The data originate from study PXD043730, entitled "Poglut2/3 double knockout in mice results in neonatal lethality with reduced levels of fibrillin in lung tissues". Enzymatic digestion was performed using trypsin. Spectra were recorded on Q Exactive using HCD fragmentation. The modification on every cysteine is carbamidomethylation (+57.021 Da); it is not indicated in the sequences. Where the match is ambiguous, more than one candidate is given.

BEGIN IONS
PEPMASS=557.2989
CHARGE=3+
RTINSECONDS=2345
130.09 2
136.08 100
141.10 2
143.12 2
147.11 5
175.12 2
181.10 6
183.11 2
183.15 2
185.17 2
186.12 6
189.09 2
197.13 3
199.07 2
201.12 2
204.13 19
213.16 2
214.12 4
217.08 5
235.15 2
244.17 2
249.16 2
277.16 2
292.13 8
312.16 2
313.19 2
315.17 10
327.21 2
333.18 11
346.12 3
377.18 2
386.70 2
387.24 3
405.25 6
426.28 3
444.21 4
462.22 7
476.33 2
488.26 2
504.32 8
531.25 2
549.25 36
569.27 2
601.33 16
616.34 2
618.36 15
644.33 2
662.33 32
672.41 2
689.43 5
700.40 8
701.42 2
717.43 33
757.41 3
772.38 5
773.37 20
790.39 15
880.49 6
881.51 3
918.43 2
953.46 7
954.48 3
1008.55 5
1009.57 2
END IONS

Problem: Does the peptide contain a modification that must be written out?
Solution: No, none to report.

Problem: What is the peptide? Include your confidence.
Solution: KYIVNVYQISEEGK
Est. probability: 99%

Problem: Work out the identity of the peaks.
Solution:
- Y immonium, 136.08
- y(5), 549.25
- b(6), 717.43
- y(6), 662.33
- y(7)-NH3, 773.37
- y(2), 204.13
- b(5)-NH3, 601.33
- y(7), 790.39
- b(5), 618.36
- y(3), 333.18
- y(3)-H2O, 315.17
- int(YQ), 292.13
- b(4), 504.32
- b(6)-NH3, 700.40
- y(8), 953.46
- y(4), 462.22
- b(3), 405.25
- y(2)-H2O, 186.12
- b(7), 880.49
- a(6), 689.43
- b(8), 1008.55
- int(SE), 217.08
- y(7)-H2O, 772.38
- y(1), 147.11
- y(4)-H2O, 444.21
- int(VN), 214.12
- int(SEE), 346.12
- b(3)-H2O, 387.24
- y(1)-NH3, 130.09
- int(VNV), 313.19
- int(IV), 213.16
- y(7)-H2O(2+), 386.70
- y(6)-H2O, 644.33
- int(IV-CO), 185.17
- int(IVN), 327.21
- int(SE-H2O), 199.07
- int(SE-CO), 189.09
- int(YI), 277.16
- int(YI-CO), 249.16
- int(IS-H2O), 183.11
- int(IS), 201.12
- int(NVY), 377.18

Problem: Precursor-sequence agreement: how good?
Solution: Since the calculated m/z is 557.2980, the error works out to +1.5 ppm.

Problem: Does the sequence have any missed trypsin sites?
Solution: Missed cleavage count: 1; located after K1.

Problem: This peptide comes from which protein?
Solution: Fibronectin (Fn1, P11276), residues 784 to 797.